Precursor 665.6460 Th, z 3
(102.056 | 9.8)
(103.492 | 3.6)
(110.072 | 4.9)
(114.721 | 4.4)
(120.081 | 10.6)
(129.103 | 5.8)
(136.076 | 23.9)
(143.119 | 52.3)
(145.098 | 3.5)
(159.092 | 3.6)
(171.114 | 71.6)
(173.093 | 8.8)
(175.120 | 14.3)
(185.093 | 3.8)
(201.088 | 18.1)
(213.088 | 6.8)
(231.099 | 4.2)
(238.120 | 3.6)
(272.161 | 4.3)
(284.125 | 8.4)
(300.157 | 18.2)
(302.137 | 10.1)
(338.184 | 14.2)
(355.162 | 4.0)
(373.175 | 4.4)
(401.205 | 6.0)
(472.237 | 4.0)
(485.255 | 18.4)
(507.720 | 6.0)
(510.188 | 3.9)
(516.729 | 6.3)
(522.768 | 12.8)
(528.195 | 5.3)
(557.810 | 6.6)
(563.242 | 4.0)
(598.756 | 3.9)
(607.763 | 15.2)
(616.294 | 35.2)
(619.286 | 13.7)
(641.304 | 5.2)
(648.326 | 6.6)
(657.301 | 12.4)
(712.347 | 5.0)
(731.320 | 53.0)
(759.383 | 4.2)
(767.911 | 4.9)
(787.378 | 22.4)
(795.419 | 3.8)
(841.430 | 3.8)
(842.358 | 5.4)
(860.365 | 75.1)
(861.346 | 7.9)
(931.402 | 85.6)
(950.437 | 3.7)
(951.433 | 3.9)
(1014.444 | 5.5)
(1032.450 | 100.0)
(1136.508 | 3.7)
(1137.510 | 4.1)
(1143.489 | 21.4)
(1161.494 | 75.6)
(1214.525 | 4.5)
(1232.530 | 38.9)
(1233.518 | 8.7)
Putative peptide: RFEADPAYADFATM(+15.99)M(+15.99)VK
Est. probability: 90%
Elemental formula: C88H131N21O28S2
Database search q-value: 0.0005
Taxon: Acididesulfobacillus acetoxydans
Order taken from the database: R1-D5, P6-A7, A9-D10, T13-K17
Matched peaks: imm(E) = 102.056, imm(F) = 120.081, y1-H2O = 129.103, imm(Y) = 136.076, b5 = 619.286, y5 = 641.304, y6 = 712.347, a7 = 759.383, b7 = 787.378, b8 = 950.437, b8 M+1 = 951.433, b10 = 1136.508, b10 M+1 = 1137.510
Probable co-eluting peptide: VAETAEDMFYR [z=2] - b2 = 171.114, y1 = 175.120, b3 = 300.157, y2 = 338.184, b4 = 401.205, y3 = 485.255, y4 = 616.294, y5 = 731.320, y6 = 860.365, y7 = 931.402, y8 = 1032.450, y9 = 1161.494, y10 = 1232.530

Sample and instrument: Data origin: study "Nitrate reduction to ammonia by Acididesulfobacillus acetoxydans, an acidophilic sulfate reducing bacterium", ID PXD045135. Sample origin: Acididesulfobacillus acetoxydans. Conditions of this sample: strain: DSM 29876; material: cells; medium: anoxic basal medium with glycerol and yeast extract; time: mid-exponential phase; treatment: nitrate as electron acceptor (20 mM nitrate). Protease: trypsin. The instrument in this experiment was Orbitrap Exploris 480; ions were fragmented by HCD.